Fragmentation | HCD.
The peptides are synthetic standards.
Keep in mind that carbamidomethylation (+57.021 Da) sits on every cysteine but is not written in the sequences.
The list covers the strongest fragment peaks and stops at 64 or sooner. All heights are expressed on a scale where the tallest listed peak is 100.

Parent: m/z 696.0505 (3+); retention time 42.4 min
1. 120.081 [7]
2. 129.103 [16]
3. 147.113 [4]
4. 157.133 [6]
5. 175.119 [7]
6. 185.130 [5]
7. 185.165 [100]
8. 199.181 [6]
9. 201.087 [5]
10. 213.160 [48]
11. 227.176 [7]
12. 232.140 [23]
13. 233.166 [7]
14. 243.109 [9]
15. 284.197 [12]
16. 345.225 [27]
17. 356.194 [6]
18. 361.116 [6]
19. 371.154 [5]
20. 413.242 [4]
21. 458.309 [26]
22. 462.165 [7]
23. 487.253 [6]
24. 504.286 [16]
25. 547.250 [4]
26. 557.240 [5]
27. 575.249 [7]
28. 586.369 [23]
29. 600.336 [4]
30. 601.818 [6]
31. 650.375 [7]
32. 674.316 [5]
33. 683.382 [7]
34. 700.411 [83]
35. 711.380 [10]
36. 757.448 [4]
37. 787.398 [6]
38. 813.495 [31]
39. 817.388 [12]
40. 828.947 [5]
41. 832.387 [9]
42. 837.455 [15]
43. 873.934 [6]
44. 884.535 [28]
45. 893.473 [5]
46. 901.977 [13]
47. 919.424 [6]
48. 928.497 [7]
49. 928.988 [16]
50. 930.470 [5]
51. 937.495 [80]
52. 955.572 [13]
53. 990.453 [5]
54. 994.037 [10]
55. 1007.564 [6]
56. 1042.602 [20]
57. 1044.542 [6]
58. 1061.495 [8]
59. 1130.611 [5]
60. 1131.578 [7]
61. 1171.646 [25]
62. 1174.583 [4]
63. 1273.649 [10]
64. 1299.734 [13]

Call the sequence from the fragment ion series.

Taking the precursor at m/z 696.0505 with its charge of 3+, we get a neutral mass of 2085.130 Da.

y series, C-terminal end first, starting from the mass of water plus a proton (19.018):
y1 175.119: +156.101 = R
y2 232.140: +57.021 = G
y3 345.225: +113.085 = L/I
y4 458.309: +113.084 = L/I
y5 586.369: +128.060 = Q
y6 700.411: +114.042 = N
y7 813.495: +113.084 = L/I
y8 884.535: +71.040 = A
y9 955.572: +71.037 = A
y10 1042.602: +87.030 = S
y11 1171.646: +129.044 = E
y12 1299.734: +128.088 = K
From the last y ion up to MH+: 786.40 = a gap (residues unknown)

b fragments, read from the N-terminus, starting with one proton (1.007):
b2 213.160: +212.153 = a gap that fits L/I + V (order open)
b3 284.197: +71.037 = A
b4 413.242: +129.045 = E
b6 674.316: +261.074 = a gap that fits C(+57.02) + T, or M(+15.99) + N (order open)
b7 787.398: +113.082 = L/I
b9 1044.542: +257.144 = a gap that fits E + K, or R + T (order open)
b10 1131.578: +87.036 = S
b12 1273.649: +142.071 = maybe A + A

So far the sequence reads <212.153>AE<261.074>LKESAALNQLLGR, with masses in place of the unread parts. Each L may be isoleucine.

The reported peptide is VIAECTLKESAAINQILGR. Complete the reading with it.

VI accounts for the 212.153 gap (calc. 212.152).
C(cam)T accounts for the 261.074 gap (calc. 261.078).
The peptide's calculated mass is 2085.125 Da.

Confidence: 99%
Marked peaks:
157.133 IA-28 internal
175.119 y(1)
185.130 IA internal
185.165 a(2)
199.181 IL-28 internal
201.087 AE internal
213.160 b(2)
227.176 IL internal
232.140 y(2)
243.109 NQ internal
284.197 b(3)
345.225 y(3)
356.194 INQ internal
361.116 AEC internal
413.242 b(4)
458.309 y(4)
462.165 AECT internal
586.369 y(5)
650.375 y(12)(2+)
674.316 b(6)
683.382 y(6)-17
700.411 y(6)
787.398 b(7)
813.495 y(7)
828.947 y(15)-17(2+)
837.455 y(15)(2+)
884.535 y(8)
901.977 y(16)(2+)
928.497 y(17)-18(2+)
928.988 y(17)-17(2+)
937.495 y(17)(2+)
955.572 y(9)
994.037 y(18)(2+)
1042.602 y(10)
1044.542 b(9)
1131.578 b(10)
1171.646 y(11)
1273.649 b(12)
1299.734 y(12)